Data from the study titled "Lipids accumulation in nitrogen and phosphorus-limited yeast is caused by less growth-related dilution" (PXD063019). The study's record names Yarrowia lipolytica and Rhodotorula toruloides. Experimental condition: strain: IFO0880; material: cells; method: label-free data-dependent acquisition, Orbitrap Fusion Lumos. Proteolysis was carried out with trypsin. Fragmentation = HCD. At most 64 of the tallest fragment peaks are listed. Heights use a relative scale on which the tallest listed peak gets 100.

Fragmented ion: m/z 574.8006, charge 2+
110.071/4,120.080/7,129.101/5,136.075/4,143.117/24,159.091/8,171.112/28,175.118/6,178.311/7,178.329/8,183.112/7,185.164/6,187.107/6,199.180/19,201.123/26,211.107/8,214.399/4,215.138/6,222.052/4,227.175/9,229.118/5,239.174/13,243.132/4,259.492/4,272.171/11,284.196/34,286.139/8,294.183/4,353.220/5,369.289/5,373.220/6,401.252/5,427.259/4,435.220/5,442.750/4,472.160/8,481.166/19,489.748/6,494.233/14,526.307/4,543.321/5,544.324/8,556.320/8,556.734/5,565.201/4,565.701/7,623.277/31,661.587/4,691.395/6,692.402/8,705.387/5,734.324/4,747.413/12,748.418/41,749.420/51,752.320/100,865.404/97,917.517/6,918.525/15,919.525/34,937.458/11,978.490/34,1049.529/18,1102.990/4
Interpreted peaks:
175.118  y1
494.233  y3
623.277  y4
752.320  y5
865.404  y6
978.490  y7
489.748  y7 2+
1049.529  y8
171.112  b2
284.196  b3
143.117  a2
199.180  internal II-CO
215.138  internal IE-CO
227.175  internal II
243.132  internal IE
159.091  W immonium
Assignment: VAIIEETW[Dioxidation]R
How sure: 90%
Modified residues: dioxidation on W8
Chemical formula: C51H81N13O17
Theoretical neutral mass: 1147.5873 Da
Matched intensity: 50%